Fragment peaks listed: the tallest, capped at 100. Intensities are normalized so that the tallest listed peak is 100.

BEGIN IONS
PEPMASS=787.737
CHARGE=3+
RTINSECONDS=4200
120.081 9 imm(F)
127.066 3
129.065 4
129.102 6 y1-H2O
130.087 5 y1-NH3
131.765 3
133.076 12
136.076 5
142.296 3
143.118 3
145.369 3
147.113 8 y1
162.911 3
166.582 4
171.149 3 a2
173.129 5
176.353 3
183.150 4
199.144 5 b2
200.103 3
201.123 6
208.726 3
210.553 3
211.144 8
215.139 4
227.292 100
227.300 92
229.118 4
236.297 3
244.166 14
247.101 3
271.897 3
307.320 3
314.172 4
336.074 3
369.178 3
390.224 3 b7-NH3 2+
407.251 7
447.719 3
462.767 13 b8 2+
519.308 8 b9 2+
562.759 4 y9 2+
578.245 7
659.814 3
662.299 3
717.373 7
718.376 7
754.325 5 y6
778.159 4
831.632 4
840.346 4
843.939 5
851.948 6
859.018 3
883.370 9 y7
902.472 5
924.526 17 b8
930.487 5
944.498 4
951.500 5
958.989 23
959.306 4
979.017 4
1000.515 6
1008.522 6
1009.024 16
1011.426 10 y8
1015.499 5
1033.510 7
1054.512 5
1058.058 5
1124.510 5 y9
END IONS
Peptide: VVRELQAQIAELQEDFESEK, probability 90%
Mods: none
Elemental formula: C102H165N27O37
Intensity explained: 19%
Bond coverage: 8 of 19
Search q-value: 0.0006
Precursor neutral mass: 2360.189 Da
Order not shown by the fragments: R3-Q8, A10-E11, D15-E19

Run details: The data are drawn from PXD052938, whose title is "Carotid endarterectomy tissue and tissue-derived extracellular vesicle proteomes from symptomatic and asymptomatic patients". Organism of origin: Homo sapiens. Proteins were proteolysed with trypsin. Instrument: Orbitrap Exploris 480, HCD.